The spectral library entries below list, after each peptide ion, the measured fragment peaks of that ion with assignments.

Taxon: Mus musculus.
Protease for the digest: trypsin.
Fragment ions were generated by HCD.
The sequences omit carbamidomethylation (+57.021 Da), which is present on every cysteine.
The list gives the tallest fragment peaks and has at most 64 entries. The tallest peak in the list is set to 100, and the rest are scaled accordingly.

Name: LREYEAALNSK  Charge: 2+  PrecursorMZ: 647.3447
<peaks>
101.071 / 9
104.053 / 7
110.072 / 28
115.087 / 10
129.102 / 90 y1-H2O
130.086 / 31 y1-NH3
135.122 / 42
136.076 / 19 imm. Y
136.106 / 9
147.113 / 49 y1
153.133 / 14
173.128 / 54
175.119 / 19
186.124 / 9
201.123 / 56
202.082 / 9 int(NS)
216.134 / 26 y2-H2O
226.119 / 10
228.134 / 17 int(LN)
232.139 / 7
234.145 / 89 y2
243.108 / 7
248.160 / 12
251.150 / 8
253.166 / 16 b2-NH3
254.181 / 10
270.192 / 8 b2
286.140 / 9
300.191 / 11
305.565 / 7
313.151 / 13
315.166 / 7 int(LNS)
330.176 / 9 y3-H2O
331.161 / 30 y3-NH3
348.187 / 42 y3
365.213 / 7
381.692 / 9 b6^2
390.246 / 7
417.212 / 10 b7^2
461.272 / 16 y4
497.803 / 10
547.338 / 8
589.343 / 7
603.345 / 7 y6
629.827 / 10
638.338 / 19 precursor-H2O^2
638.832 / 34 precursor-NH3^2
691.340 / 24 b5
746.441 / 15
752.460 / 20
762.378 / 28 b6
805.421 / 21 a7
833.414 / 100 b7
880.556 / 14
890.435 / 12
918.502 / 47 a8
946.499 / 66 b8
994.598 / 19
1032.545 / 10 a9
1060.541 / 54 b9
1093.669 / 8
1119.578 / 15 a10
1147.569 / 11 b10
1165.592 / 8
</peaks>
Estimated probability: 0.99

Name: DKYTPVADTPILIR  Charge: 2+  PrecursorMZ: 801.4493
<peaks>
101.072 / 4
104.053 / 6
110.072 / 8
120.081 / 7
121.625 / 4
129.103 / 47
135.123 / 11
136.076 / 11 imm. Y
159.092 / 4
169.134 / 9 int(PV-CO)
171.113 / 4 int(VA)
175.119 / 17 y1
185.129 / 4
197.129 / 7 int(PV)
198.124 / 3
199.108 / 4 int(TP)
209.092 / 11
215.139 / 4
216.098 / 5
226.119 / 26 b2-H2O
227.103 / 4 b2-NH3
237.123 / 3 int(YT-CO)
240.135 / 8
242.150 / 3
244.129 / 22 b2
258.145 / 4
265.118 / 6 int(YT)
288.204 / 3 y2
299.172 / 3
302.151 / 3
305.563 / 3
310.141 / 4
318.112 / 4
320.161 / 5
327.166 / 5
345.177 / 4
371.172 / 4
379.198 / 5 a3
389.182 / 24 b3-H2O
393.214 / 5 int(KYT)
403.199 / 4
407.193 / 20 b3
421.209 / 13
480.246 / 6 a4
490.230 / 13 b4-H2O
508.241 / 29 b4
547.834 / 8 y10^2
611.424 / 7 y5
668.447 / 4
670.885 / 4 y12-H2O^2
686.349 / 4 b6-H2O
712.472 / 36 y6
713.869 / 4
792.447 / 4 precursor-H2O^2
792.944 / 4 precursor-H2O^2 M+1
827.500 / 8 y7
898.537 / 19 y8
928.487 / 7
997.609 / 8 y9
1057.535 / 4
1094.658 / 100 y10
1151.681 / 4
1195.706 / 24 y11
1358.770 / 13 y12
</peaks>
Estimated probability: 0.99